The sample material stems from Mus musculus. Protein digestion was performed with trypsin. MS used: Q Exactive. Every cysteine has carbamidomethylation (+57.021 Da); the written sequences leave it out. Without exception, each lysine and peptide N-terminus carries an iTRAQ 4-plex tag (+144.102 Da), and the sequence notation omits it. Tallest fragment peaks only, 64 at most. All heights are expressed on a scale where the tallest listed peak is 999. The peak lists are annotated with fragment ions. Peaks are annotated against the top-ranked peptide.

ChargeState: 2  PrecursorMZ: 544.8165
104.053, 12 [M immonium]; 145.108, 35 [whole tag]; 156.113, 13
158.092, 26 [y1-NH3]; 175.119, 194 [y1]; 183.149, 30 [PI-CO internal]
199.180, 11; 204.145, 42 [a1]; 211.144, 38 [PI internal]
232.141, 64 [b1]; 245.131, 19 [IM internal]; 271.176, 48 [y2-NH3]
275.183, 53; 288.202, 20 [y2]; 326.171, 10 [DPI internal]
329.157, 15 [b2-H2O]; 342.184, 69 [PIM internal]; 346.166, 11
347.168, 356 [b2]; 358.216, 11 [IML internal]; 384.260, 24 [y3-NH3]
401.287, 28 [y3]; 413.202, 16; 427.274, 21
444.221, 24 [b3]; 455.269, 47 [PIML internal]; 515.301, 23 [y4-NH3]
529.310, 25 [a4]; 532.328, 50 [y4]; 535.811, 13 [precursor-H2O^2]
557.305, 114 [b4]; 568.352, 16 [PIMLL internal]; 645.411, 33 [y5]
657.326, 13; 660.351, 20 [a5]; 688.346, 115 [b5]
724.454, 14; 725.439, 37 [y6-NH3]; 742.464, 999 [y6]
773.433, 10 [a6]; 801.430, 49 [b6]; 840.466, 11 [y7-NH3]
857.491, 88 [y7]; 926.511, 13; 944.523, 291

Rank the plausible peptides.
SDPIMLLR (0.99)

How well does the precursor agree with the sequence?
We calculate m/z 544.8164, so the error is +0.3 ppm.

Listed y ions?
y1, y2, y3, y4, y5, y6 and y7.

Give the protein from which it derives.
Pyruvate dehydrogenase E1 component subunit alpha, testis-specific form, mitochondrial (Pdha2, P35487), residues 315 to 322.